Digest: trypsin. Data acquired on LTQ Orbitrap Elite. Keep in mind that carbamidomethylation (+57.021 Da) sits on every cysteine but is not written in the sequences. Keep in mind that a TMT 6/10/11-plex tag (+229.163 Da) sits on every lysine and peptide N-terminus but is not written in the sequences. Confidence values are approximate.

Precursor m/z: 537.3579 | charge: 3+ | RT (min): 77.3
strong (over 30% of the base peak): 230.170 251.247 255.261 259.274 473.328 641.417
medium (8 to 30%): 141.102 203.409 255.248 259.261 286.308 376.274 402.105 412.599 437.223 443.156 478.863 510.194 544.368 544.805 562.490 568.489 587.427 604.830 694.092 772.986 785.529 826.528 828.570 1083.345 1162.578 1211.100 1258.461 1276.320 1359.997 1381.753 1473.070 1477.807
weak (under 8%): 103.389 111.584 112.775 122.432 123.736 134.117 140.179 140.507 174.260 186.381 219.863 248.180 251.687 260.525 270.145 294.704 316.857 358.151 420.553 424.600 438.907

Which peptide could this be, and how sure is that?
KPTALPAPK [near certain]

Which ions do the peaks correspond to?
intact tag = 230.170, y(1) = 376.274, y(2) = 473.328, y(3) = 544.368, b(1) = 587.427, y(4) = 641.417, b(3) = 785.529

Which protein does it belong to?
MOB kinase activator 3B (MGAL_10B064650, A0A8B6H304), residues 114 to 122.

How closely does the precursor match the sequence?
Expected m/z 537.3585; deviation -1.0 ppm.